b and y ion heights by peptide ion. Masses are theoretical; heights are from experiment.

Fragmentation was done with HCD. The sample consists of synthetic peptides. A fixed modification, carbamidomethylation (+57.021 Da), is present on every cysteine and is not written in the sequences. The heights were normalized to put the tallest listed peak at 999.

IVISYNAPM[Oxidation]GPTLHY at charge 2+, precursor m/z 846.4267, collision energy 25
  213.160  739 (b2)
  319.140  70 (y2)
  326.244  210 (b3)
  413.276  130 (b4)
  432.224  20 (y3)
  466.221  40 (y8++)
  501.739  20 (y9++)
  558.761  20 (y10++)
  576.339  40 (b5)
  630.325  110 (y5)
  640.292  70 (y11++)
  683.808  90 (y12++)
  687.346  130 (y6)
  690.382  80 (b6)
  740.350  290 (y13++)
  761.419  210 (b7)
  789.885  30 (y14++)
  834.381  30 (y7)
  931.434  999 (y8)
  1002.471  270 (y9)
  1005.507  10 (b9)
  1116.514  350 (y10)
  1279.578  160 (y11)
  1366.610  300 (y12)
  1479.694  120 (y13)

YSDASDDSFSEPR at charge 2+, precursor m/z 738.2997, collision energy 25
  175.119  30 (y1)
  251.103  480 (b2)
  272.172  819 (y2)
  366.130  629 (b3)
  401.214  170 (y3)
  437.167  300 (b4)
  488.246  340 (y4)
  520.220  30 (y9++)
  524.199  110 (b5)
  555.739  30 (y10++)
  613.252  80 (y11++)
  635.315  230 (y5)
  639.226  100 (b6)
  656.768  90 (y12++)
  722.347  350 (y6)
  754.253  70 (b7)
  837.374  320 (y7)
  841.285  30 (b8)
  952.401  529 (y8)
  988.353  30 (b9)
  1039.433  999 (y9)
  1075.385  20 (b10)
  1110.470  350 (y10)
  1204.428  60 (b11)
  1225.497  559 (y11)
  1312.529  210 (y12)

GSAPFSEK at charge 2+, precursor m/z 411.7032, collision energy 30
  145.061  160 (b2)
  147.113  140 (y1)
  216.098  10 (b3)
  276.155  50 (y2)
  304.158  889 (y5++)
  339.676  90 (y6++)
  363.187  310 (y3)
  510.256  290 (y4)
  607.309  999 (y5)
  678.346  230 (y6)

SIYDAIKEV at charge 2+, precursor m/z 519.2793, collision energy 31
  118.086  110 (y1)
  201.123  659 (b2)
  247.129  30 (y2)
  364.187  20 (b3)
  375.224  999 (y3)
  419.221  60 (y7++)
  479.214  40 (b4)
  488.308  190 (y4)
  550.251  70 (b5)
  559.345  350 (y5)
  663.335  20 (b6)
  674.372  440 (y6)
  791.430  20 (b7)
  837.435  839 (y7)
  920.472  70 (b8)

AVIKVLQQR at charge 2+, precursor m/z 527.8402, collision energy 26
  171.113  227 (b2)
  175.119  136 (y1)
  284.197  136 (b3)
  386.245  454 (y6++)
  412.292  45 (b4)
  431.236  182 (y3)
  442.787  999 (y7++)
  492.322  91 (y8++)
  511.360  227 (b5)
  544.320  545 (y4)
  624.444  91 (b6)
  643.389  863 (y5)
  771.484  590 (y6)
  884.568  318 (y7)